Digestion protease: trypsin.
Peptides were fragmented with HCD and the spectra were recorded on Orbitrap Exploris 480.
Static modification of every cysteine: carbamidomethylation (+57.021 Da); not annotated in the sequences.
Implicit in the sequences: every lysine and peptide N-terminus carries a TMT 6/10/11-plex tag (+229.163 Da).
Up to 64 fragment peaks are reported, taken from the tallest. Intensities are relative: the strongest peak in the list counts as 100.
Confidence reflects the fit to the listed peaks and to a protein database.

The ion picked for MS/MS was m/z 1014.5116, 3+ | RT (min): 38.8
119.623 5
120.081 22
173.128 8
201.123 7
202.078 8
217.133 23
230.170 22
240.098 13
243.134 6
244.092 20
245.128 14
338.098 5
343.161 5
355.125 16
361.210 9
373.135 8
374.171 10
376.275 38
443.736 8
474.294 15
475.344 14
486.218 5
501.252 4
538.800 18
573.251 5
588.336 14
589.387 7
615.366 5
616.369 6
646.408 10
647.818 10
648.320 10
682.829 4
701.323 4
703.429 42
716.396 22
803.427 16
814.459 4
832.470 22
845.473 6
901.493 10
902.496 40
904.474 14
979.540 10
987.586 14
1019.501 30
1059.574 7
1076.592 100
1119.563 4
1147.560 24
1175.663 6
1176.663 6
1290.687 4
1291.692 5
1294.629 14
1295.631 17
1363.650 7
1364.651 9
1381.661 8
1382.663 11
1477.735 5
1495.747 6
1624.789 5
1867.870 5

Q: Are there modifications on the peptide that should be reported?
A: None.

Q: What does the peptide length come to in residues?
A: It has 23 residues.

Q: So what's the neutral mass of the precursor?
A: 3040.513 Da, where the mass equals 3 times (m/z − 1.00728).

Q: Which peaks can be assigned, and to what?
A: y1 +K = 376.275, y2 +V = 475.344, y3 +N = 589.387, y4 +G = 646.408, y5 +G = 703.429, y6 +E = 832.470, y7 +F = 979.540, y8 +P = 1076.592, y8²⁺ = 538.800, y9 +V = 1175.663, y10 +D = 1290.687, b1 +M = 361.210, b2 +I = 474.294, b3 +N = 588.336, b4 +Q = 716.396, b5 +S = 803.427, b6 +T = 904.474, b7 +D = 1019.501, b8 +Q = 1147.560, b9 +F = 1294.629, b10 +S = 1381.661, y6-H2O = 814.459, y8-NH3 = 1059.574, b10-H2O = 1363.650, a8 = 1119.563, int SL-CO = 173.128, int SL = 201.123, int PF-CO = 217.133, int LE = 243.134, int DQ = 244.092, int PF = 245.128, int QDV = 343.161, int EQD-H2O = 355.125, int EQD = 373.135, int PFE = 374.171, int LEQD = 486.218, imm F = 120.081, tag ion = 230.170, y9+i = 1176.663, y10+i = 1291.692, b9+i = 1295.631, b10-H2O+i = 1364.651, b10+i = 1382.663

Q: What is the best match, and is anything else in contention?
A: {"MINQSTDQFSLEQDVPFEGGNVK": "confident"}

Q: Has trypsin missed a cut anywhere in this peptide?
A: No site was missed.

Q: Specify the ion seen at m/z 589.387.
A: mz=589.387; ion=y3; description=the last 3 residues (NVK), charge 1+